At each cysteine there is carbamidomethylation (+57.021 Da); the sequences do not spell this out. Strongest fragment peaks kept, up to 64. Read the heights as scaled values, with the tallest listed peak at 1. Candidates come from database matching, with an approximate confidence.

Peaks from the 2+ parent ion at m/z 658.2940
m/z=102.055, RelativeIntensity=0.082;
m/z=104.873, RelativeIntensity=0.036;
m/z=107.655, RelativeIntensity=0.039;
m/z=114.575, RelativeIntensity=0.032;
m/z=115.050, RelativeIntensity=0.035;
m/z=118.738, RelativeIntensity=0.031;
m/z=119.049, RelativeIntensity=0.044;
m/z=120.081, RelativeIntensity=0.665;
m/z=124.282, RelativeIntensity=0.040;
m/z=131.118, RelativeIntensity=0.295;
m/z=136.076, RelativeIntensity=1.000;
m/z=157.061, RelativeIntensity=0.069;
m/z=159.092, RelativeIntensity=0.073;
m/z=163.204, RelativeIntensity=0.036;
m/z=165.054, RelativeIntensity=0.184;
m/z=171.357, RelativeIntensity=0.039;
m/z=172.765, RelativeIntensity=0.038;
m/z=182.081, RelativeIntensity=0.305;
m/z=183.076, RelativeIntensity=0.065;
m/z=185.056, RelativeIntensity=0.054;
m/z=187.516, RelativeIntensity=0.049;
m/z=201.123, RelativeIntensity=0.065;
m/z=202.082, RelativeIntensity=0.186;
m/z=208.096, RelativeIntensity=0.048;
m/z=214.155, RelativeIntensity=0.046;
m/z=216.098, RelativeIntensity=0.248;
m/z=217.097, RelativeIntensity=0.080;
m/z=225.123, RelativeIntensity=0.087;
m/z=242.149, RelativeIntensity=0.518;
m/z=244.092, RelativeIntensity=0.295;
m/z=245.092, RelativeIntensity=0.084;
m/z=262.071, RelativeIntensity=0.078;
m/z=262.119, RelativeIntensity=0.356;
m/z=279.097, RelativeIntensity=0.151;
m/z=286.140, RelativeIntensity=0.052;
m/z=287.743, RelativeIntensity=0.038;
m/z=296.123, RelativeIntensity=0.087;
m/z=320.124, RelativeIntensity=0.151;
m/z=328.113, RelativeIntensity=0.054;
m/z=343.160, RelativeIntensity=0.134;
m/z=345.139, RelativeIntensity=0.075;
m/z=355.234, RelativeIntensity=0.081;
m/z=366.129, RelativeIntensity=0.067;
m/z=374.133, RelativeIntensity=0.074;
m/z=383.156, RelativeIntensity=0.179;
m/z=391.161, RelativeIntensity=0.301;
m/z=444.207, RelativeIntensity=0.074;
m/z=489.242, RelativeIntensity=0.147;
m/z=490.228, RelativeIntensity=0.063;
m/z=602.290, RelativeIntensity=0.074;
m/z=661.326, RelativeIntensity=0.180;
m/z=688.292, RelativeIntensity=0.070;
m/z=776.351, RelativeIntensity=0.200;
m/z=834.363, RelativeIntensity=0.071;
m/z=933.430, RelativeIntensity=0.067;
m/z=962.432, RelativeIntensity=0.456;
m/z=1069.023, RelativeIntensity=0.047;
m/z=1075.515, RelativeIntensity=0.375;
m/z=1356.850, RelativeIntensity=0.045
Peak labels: y1 +Y 182.08 | y2 +N 296.12 | y3 +S 383.16 | b2 +FN 262.12 | b3 +E 391.16 | b4 +V 490.23 | b7 +TNE 834.36 | b8 +V 933.43 | y2-NH3 279.10 | y3-NH3 366.13 | b2-NH3 245.09 | b3-NH3 374.13 | b6-NH3 688.29 | internal VT 201.12 | internal SN 202.08 | internal TN 216.10 | internal NE 244.09 | internal NEV 343.16 | internal TNE 345.14 | internal NEVT 444.21 | Imm-E 102.06 | Imm-F 120.08 | Imm-Y 136.08
Candidate: FNEVTNEVSNY
Confidence: near certain, 99%
Runners-up: nothing close
Modified residues: none
Elemental formula: C57H82N14O22
Monoisotopic mass: 1314.5728 Da
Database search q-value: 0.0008

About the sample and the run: Sample origin: Brugia malayi. Recorded for this sample: material: whole worms; time: adult female; treatment: PNGase F deglycosylation in 18O water; extract: total tryptic peptides (no enrichment). The digest was prepared with trypsin. These are HCD spectra acquired on Q Exactive.